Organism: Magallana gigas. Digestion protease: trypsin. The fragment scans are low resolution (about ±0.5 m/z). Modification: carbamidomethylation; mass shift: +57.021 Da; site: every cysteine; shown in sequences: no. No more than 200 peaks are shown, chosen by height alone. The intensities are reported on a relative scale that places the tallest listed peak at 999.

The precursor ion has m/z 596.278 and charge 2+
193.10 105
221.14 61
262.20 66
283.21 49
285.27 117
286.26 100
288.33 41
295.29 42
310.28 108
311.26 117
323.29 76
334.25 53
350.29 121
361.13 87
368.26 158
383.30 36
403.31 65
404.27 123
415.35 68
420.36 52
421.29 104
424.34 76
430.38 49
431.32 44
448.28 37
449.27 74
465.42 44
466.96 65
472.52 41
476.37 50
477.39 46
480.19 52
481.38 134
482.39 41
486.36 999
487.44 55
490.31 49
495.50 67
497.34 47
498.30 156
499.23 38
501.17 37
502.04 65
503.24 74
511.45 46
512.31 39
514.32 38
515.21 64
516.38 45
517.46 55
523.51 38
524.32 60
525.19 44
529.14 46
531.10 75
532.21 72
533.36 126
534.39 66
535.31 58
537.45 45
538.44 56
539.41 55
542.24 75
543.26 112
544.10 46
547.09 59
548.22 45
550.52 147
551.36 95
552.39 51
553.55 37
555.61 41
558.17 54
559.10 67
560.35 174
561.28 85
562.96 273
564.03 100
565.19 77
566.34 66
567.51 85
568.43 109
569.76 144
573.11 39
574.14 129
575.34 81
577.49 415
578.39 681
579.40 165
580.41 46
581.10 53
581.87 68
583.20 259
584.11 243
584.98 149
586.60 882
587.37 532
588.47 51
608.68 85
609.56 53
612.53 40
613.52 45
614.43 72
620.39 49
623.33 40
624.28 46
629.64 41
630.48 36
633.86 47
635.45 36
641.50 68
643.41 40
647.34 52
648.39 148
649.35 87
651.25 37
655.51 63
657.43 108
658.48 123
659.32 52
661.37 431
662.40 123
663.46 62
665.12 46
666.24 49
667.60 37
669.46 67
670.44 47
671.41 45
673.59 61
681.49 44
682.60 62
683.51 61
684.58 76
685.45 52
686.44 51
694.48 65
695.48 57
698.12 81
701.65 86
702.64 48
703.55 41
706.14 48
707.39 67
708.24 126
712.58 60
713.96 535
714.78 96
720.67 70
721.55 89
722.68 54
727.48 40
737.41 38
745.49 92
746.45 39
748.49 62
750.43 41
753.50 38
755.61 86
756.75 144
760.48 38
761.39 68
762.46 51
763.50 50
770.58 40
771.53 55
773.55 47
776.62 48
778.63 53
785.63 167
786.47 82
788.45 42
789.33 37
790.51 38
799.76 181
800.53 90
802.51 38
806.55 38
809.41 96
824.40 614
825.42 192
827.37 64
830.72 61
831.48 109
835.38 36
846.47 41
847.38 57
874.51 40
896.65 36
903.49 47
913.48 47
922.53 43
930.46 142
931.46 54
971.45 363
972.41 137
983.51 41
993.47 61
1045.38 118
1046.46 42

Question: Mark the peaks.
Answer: 193.10 = a2 | 221.14 = b2 | 262.20 = y2 | 361.13 = y3 | 368.26 = b3 | 486.36 = y7^2 | 498.30 = y4 | 499.23 = y4 iso1 | 661.37 = y5 | 662.40 = y5 iso1 | 824.40 = y6 | 825.42 = y6 iso1 | 831.48 = b6 | 930.46 = b7 | 931.46 = b7 iso1 | 971.45 = y7 | 972.41 = y7 iso1 | 1045.38 = b8 | 1046.46 = b8 iso1

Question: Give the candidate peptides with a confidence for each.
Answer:
1. GYFYYHVDK (0.99)

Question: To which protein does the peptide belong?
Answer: Uncharacterized protein (CGI_10028468, K1S2Y0), residues 412 to 420; it is shared, with other genes numbering 1.

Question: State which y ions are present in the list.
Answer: y2, y3, y4, y5, y6 and y7.